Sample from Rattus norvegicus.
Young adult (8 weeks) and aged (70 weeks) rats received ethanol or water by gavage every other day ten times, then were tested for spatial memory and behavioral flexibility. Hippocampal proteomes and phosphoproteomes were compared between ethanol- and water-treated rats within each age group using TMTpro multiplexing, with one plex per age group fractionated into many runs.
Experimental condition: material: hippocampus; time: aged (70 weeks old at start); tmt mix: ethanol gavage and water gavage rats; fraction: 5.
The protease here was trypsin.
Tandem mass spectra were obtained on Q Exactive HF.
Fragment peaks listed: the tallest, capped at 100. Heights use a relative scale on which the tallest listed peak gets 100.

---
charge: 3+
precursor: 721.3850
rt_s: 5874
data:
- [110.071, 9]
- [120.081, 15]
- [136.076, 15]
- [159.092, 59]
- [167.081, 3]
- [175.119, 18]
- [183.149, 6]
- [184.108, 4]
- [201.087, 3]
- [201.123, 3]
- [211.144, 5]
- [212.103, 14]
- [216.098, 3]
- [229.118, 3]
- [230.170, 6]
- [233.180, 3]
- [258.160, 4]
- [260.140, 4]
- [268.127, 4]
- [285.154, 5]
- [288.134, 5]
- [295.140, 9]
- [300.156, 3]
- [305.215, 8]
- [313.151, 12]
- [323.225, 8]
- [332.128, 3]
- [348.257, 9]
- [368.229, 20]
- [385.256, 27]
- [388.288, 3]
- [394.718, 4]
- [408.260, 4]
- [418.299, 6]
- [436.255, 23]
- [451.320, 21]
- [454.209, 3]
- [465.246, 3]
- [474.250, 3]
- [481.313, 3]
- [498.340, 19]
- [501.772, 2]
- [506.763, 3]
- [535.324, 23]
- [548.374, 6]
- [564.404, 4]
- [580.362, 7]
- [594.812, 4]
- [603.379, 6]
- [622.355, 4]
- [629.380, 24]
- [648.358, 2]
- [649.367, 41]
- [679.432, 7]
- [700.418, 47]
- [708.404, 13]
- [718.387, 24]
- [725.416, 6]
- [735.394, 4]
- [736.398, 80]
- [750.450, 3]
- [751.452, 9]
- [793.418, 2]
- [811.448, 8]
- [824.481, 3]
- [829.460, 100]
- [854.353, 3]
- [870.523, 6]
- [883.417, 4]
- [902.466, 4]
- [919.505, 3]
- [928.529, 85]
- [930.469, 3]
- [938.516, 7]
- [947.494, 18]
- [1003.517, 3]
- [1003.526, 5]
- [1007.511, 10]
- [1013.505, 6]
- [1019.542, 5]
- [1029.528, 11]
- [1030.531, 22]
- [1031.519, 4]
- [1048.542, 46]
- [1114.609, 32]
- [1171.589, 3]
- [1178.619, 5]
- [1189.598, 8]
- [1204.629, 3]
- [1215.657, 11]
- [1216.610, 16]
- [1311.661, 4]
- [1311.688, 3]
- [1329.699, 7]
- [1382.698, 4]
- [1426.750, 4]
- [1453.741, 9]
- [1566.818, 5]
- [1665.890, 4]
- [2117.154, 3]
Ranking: {"(+304.21)-MVNSPNTWVEAMLPLR": 0.99}
Formula: C90[13C]7H157N23[15N]2O26S2
Calculated mass: 2161.1349 Da
Error: -0.8 ppm
Share of listed intensity explained: 74%
Organism: Rattus norvegicus
Measured neutral mass: 2161.133 Da
Stretches of unproven order: P14-L15
Assignments: 175.119 -> y1 +R, 385.256 -> y3 +PL, 498.340 -> y4 +L, 629.380 -> y5 +M, 700.418 -> y6 +A, 829.460 -> y7 +E, 928.529 -> y8 +V, 1114.609 -> y9 +W, 1215.657 -> y10 +T, 1329.699 -> y11 +N, 1426.750 -> y12 +P, 436.255 -> b1 +(+304.21)-M, 535.324 -> b2 +V, 649.367 -> b3 +N, 736.398 -> b4 +S, 947.494 -> b6 +PN, 1048.542 -> b7 +T, 368.229 -> y3-NH3, 481.313 -> y4-NH3, 811.448 -> y7-H2O, 1311.688 -> y11-H2O, 718.387 -> b4-H2O, 930.469 -> b6-NH3, 1030.531 -> b7-H2O, 1031.519 -> b7-NH3, 1216.610 -> b8-H2O, 408.260 -> a1, 708.404 -> a4, 919.505 -> a6, 183.149 -> internal LP-CO, 184.108 -> internal PN-CO, 201.087 -> internal EA, 201.123 -> internal VE-CO, 211.144 -> internal LP, 212.103 -> internal PN, 216.098 -> internal NT, 229.118 -> internal VE, 260.140 -> internal TW-CO, 288.134 -> internal TW, 295.140 -> internal PNT-H2O, 300.156 -> internal VEA, 313.151 -> internal PNT, 332.128 -> internal EAM, 159.092 -> immonium W, 305.215 -> cleaved tag